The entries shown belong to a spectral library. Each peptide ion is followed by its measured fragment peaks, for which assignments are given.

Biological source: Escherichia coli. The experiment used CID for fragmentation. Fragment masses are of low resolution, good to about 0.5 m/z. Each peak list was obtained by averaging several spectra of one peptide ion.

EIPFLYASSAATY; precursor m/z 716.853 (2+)
283.10	8 <y2>
484.30	9
485.40	24
487.10	8 <b4>
512.10	7 <y5>
581.10	9 <y6-H2O>
582.20	10 <b5-H2O>
585.40	8
586.90	46
596.20	6
599.00	25 <y6>
600.20	27 <b5>
617.10	7
626.20	17
652.10	18 <y7-H2O>
660.10	6
667.30	8
670.10	100 <y7>
671.10	11 <y7+i>
681.90	22
688.80	6
689.70	7
690.00	11
698.60	41
699.40	23
700.50	8
701.30	6
702.40	9
704.60	10
705.10	15
705.90	7
745.20	15 <b6-H2O>
763.20	100 <b6>
764.30	25 <b6+i>
773.20	6
775.80	6
789.50	9
815.10	11 <y8-H2O>
816.50	6
824.00	8
833.20	31 <y8>
834.20	44 <b7>
835.40	11
850.30	6
862.50	8
896.80	10
897.50	13
902.60	5
921.20	13 <b8>
930.40	6
931.50	18
946.30	14 <y9>
969.50	7
974.90	6
992.60	5
1079.30	7 <b10>
1150.30	26 <b11>
1151.50	6 <b11+i>
1172.50	14
1173.50	6
1190.20	8
1191.60	7
1251.40	30 <b12>
1252.60	10 <b12+i>
Confidence: high

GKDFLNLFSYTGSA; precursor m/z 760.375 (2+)
317.10	14 <y4-H2O>
327.00	15
447.30	13
498.10	12 <y5>
561.20	15 <b5>
567.40	20
585.20	58 <y6>
586.30	13 <y6+i>
603.00	25
637.10	18
644.60	17
650.80	30
658.30	18 <b6-NH3>
659.20	20
663.30	19
675.50	16
679.60	34
685.10	62
693.30	14
694.00	14
698.00	29
702.10	17
706.70	13
707.30	23
714.30	38
715.80	35 <b13²⁺>
716.40	25
720.30	14
729.10	23
730.30	15
732.20	52 <y7>
733.20	31 <y7+i>
738.30	23
739.30	27
742.20	46
743.10	23
788.40	44 <b7>
789.60	25 <b7+i>
843.70	14
845.40	22 <y8>
846.30	13 <y8+i>
903.60	12
918.50	30
919.50	18
920.50	14
935.40	100 <b8>
936.50	53 <b8+i>
944.90	14
959.20	22
1003.30	18
1008.80	13
1017.50	15
1018.30	22
1022.40	33 <b9>
1072.40	15 <y10>
1117.30	13
1185.40	31 <b10>
1186.50	27 <b10+i>
1187.50	30
1286.80	28
1288.10	18
1288.60	15
1317.30	32
1343.50	17 <b12>
Confidence: high

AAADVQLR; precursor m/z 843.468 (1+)
271.20	1
288.20	1
311.10	1
325.30	1
339.20	1
381.30	3
382.20	2
383.20	1
399.30	2
400.30	1
410.10	1
416.40	2
428.20	2
439.30	1
440.20	1
480.30	2
481.30	2
497.30	1
498.40	3
515.30	100 <y4>
516.40	17 <y4+i>
525.50	1
538.10	1
539.30	1
552.30	1
553.20	1
556.30	2 <b6>
598.30	1
612.40	2
613.20	2
630.30	3 <y5>
631.40	1 <y5+i>
651.30	1
669.30	3 <b7>
684.30	1
701.50	1
715.50	1
798.50	1
801.40	1
808.30	4
809.40	2
825.50	8 <p-H2O>
826.40	19 <p-NH3>
827.50	5
Confidence: high

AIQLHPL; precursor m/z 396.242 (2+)
157.20	15 <a2>
185.00	24 <b2>
186.10	1
229.20	6 <y2>
295.30	8
296.20	1
304.20	30 <y5²⁺>
304.90	3
313.00	12 <b3>
321.60	1
339.00	1
350.90	1
352.20	1
359.80	2
360.90	4
365.60	2
366.20	10 <y3>
368.40	3
373.20	3
379.30	2
382.20	2
386.70	6
406.90	1
426.10	3 <b4>
451.80	1
479.10	30 <y4>
480.10	3 <y4+i>
490.30	2
536.30	1
563.30	7 <b5>
564.00	1
589.30	8 <y5-H2O>
590.30	6
591.30	1
605.30	5
607.20	100 <y5>
608.30	11 <y5+i>
Confidence: high

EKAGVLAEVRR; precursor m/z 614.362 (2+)
175.40	1
222.20	1
240.20	2
311.10	2
329.10	1
370.30	1
412.20	1
413.20	1
430.30	6 <y3>
431.30	1 <y3+i>
450.20	2 <y8²⁺>
467.30	2
485.90	7 <y9²⁺>
540.60	1
541.40	3
542.00	2
550.00	30 <y10²⁺>
551.00	1
552.20	1
562.20	1
569.50	1
570.30	2
575.00	2
575.90	1
579.70	1
580.40	1
584.50	3
588.50	2
596.70	13
597.50	5
605.50	100 <p-H2O²⁺>
606.40	15
683.40	2
726.40	5 <y6-NH3>
727.50	2 <y6-NH3+i>
743.30	4 <y6>
744.40	2 <y6+i>
762.30	1
780.30	2 <b8-H2O>
781.20	1 <b8-H2O+i>
798.30	2
882.50	2
899.40	1
953.40	3 <y9-NH3>
954.60	1 <y9-NH3+i>
1035.60	2 <b10-H2O>
1036.50	2
1053.50	9 <b10>
1054.60	4 <b10+i>
1071.50	2
Confidence: high